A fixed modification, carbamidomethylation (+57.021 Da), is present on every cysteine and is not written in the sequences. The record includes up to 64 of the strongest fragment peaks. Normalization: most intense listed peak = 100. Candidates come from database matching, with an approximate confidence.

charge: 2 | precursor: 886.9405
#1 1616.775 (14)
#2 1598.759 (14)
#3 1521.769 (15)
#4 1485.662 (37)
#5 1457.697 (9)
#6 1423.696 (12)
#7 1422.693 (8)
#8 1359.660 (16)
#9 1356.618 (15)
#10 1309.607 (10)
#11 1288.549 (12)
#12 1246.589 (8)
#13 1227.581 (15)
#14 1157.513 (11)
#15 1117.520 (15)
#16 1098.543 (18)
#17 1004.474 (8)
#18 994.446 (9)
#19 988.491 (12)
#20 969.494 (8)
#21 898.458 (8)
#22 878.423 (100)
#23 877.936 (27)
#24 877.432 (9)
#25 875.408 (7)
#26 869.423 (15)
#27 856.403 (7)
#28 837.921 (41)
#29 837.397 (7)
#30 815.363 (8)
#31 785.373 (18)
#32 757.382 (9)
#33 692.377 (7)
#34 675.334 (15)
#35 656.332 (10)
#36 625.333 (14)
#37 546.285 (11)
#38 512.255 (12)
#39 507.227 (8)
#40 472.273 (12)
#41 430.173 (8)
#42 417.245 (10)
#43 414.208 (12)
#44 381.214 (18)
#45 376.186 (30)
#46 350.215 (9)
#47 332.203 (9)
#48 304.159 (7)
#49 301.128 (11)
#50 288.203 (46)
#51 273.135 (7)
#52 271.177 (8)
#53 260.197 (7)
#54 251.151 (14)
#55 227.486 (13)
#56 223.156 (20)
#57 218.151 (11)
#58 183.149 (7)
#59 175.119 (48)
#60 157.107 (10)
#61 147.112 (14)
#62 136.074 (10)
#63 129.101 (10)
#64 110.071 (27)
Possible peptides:
1. RQELEELAEEEELR (prob. 0.99)
PTMs: none
Formula: C73H121N21O30
Explained intensity: 52%
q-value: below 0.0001
Source protein: Trichohyalin (TCHH, A0A3Q1LZM5)
Protein positions: 134-147
Taxon: Bos taurus
Order taken from the database: Q2-E3
Peak assignments:
mz,ion
157.107,y1-H2O
175.119,y1
271.177,y2-NH3
288.203,y2
414.208,b3
417.245,y3
546.285,y4
656.332,b5
675.334,y5
757.382,a6
785.373,b6
875.408,y7
877.936,parent-H2O²⁺
878.423,parent-NH3²⁺
898.458,b7
969.494,b8
988.491,y8
1098.543,b9
1117.520,y9
1227.581,b10
1246.589,y10
1356.618,b11
1359.660,y11
1485.662,b12
1598.759,b13
1616.775,y13

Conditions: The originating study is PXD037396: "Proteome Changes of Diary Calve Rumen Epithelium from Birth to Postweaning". This sample is of Bos taurus origin. The sample: strain: Holstein; material: rumen epithelium. Protease: trypsin. Acquired on Q Exactive HF with HCD.